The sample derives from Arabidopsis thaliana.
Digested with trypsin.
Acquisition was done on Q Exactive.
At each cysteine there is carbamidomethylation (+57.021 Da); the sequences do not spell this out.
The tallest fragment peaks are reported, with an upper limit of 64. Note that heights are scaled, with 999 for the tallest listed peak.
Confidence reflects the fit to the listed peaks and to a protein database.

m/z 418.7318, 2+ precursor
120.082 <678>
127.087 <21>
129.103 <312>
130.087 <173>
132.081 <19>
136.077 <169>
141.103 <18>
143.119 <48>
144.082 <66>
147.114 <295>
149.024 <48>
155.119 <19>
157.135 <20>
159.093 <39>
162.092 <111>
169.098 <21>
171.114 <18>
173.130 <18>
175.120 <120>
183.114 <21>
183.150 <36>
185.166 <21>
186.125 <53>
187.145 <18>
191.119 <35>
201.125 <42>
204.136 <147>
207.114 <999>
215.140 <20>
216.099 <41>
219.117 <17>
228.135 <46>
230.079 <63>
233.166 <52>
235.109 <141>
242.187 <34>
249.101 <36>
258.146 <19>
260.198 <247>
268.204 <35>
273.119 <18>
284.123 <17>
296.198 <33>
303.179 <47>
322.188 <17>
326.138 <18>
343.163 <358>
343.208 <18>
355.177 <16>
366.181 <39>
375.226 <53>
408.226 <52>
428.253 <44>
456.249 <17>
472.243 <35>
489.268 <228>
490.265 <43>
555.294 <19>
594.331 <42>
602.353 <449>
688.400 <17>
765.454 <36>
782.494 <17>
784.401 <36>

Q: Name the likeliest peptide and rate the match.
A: SFINDIK
ID confidence: 0.99
Runners-up: n/a

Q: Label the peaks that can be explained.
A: {"imm. F": 120.08, "y1-H2O": 129.10, "y1-NH3": 130.09, "y1": 147.11, "a2": 207.11, "int IN": 228.14, "int ND": 230.08, "b2": 235.11, "y2-H2O": 242.19, "y2": 260.20, "int IND": 343.16, "y3": 375.23, "int INDI": 456.25, "y4-NH3": 472.24, "y4": 489.27, "y5": 602.35}